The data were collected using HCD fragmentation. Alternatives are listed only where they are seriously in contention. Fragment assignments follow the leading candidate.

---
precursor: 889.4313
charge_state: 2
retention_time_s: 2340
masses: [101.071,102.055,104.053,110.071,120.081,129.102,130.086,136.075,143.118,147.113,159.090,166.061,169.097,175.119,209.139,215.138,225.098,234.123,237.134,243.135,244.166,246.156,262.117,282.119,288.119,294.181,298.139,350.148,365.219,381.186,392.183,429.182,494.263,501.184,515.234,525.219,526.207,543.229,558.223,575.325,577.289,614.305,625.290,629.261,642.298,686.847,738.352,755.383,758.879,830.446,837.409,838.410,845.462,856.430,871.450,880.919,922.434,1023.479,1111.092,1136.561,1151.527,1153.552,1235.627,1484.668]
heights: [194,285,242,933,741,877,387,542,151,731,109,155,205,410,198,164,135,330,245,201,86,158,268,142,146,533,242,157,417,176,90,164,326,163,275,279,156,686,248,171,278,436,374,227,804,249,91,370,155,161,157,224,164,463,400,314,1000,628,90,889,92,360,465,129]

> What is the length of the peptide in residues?
Peptide length = 16 residues.

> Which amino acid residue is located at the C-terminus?
Lysine, K.

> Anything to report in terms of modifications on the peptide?
No, none to report.

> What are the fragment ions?
147.113: y1 +K; 294.181: y2 +F; 365.219: y3 +A; 494.263: y4 +E; 625.290: y5 +M; 922.434: y8 +PAE; 1023.479: y9 +T; 1136.561: y10 +L; 1235.627: y11 +V; 686.847: y12^2 +H; 758.879: y14^2 +GS; 262.117: b2 +NF; 543.229: b5 +GSH; 642.298: b6 +V; 755.383: b7 +L; 856.430: b8 +T; 1153.552: b11 +PAE; 577.289: b11^2; 1484.668: b14 +MEA; 129.102: y1-H2O; 130.086: y1-NH3; 525.219: b5-H2O; 526.207: b5-NH3; 738.352: b7-NH3; 838.410: b8-H2O; 234.123: a2; 515.234: a5; 614.305: a6; 880.919: precursor-NH3^2; 169.097: int(PA); 209.139: int(HV-CO); 215.138: int(LT); 225.098: int(SH); 237.134: int(HV); 282.119: int(GSH); 298.139: int(PAE); 381.186: int(GSHV); 429.182: int(PAEM); 558.223: int(PAEME); 629.261: int(PAEMEA); 102.055: immonium E; 104.053: immonium M; 110.071: immonium H; 120.081: immonium F

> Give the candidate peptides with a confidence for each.
NFGSHVLTPAEMEAFK
Reliability: high, 99%